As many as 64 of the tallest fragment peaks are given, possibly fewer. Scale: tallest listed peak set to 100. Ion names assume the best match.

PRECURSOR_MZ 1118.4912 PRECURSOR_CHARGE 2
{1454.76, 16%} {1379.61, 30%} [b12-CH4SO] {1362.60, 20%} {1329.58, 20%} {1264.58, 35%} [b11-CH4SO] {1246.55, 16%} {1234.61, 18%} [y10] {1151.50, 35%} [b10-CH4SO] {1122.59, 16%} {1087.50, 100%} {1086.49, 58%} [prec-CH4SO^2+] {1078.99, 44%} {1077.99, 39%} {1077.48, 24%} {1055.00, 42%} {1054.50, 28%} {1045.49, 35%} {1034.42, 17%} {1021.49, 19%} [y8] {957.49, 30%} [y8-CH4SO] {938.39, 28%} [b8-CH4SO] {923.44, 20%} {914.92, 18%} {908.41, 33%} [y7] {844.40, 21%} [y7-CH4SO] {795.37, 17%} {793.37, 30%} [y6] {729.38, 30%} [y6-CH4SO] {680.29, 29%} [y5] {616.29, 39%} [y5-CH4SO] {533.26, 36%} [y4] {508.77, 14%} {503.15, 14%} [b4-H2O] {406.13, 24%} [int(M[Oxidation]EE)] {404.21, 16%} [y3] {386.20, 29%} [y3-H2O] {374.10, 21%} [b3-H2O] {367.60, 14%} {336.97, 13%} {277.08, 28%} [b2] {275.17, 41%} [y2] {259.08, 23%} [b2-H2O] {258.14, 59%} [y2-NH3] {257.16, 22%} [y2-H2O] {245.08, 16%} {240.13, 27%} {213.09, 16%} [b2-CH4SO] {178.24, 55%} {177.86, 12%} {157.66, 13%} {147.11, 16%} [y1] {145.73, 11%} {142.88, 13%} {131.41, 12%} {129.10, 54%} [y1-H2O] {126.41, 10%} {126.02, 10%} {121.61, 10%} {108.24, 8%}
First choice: EM[Oxidation]DEKTDHNVIDIM[Oxidation]EEQK (99%)
Modifications: oxidation on M2 and oxidation on M14; Molecular formula: C90H146N24O38S2; Theoretical neutral mass: 2234.9671 Da; Share of listed intensity explained: 54%; Cleavages seen: 10 of 17; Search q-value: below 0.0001; Protein: CTP synthase (pyrG, A0A2A6EDT4); Protein's organism: Prevotella intermedia; Order not shown by the fragments: E1-M2, D3-H8, N9-V10

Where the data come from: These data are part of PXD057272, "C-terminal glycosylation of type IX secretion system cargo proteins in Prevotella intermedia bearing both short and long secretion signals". Sample organism: Prevotella intermedia ATCC 25611 = DSM 20706. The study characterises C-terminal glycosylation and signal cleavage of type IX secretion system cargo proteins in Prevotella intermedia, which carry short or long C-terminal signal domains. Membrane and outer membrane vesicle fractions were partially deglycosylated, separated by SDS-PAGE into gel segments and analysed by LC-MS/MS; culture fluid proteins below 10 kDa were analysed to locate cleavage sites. Sample conditions: strain: ATCC 25611; medium: brain-heart infusion and tryptic soy broth with hemin, vitamin K and cysteine; time: 24 h growth. enzyme=trypsin. Acquired on Orbitrap Fusion Lumos.